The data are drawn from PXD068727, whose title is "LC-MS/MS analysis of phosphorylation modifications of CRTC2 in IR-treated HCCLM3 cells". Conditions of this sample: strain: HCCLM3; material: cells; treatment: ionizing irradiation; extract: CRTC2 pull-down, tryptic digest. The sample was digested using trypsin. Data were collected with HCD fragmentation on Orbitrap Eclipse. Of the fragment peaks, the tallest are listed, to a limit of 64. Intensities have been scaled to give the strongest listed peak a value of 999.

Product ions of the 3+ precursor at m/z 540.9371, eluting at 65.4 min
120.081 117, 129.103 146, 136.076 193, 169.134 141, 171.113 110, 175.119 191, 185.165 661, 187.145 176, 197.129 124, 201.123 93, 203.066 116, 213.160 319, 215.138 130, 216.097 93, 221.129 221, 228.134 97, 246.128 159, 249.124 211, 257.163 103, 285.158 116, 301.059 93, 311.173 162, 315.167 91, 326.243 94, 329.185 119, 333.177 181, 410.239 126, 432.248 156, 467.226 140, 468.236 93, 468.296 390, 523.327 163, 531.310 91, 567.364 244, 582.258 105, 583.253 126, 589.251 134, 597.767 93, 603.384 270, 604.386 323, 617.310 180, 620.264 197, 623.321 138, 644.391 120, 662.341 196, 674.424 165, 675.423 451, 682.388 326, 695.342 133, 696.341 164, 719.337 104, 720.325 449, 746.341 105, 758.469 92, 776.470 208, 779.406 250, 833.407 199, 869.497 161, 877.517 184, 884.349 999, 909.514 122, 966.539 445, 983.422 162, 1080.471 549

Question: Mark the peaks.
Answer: 333.177 y3, 432.248 y4, 662.341 y6, 884.349 y7, 983.422 y8, 1080.471 y9, 597.767 y10++, 213.160 b2, 326.243 b3, 129.103 y1-H2O, 315.167 y3-H2O, 589.251 y10-NH3++, 523.327 b5-H2O, 185.165 a2, 311.173 int. NPV, 329.185 int. LTN

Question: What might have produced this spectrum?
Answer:
1. IVLTNPVC[Cysteinyl]TEVGEK	probable, 90%

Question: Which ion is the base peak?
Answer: That peak, m/z 884.349, is y7: the last 7 residues (CTEVGEK), charge 1+.

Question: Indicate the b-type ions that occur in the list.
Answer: b2 and b3.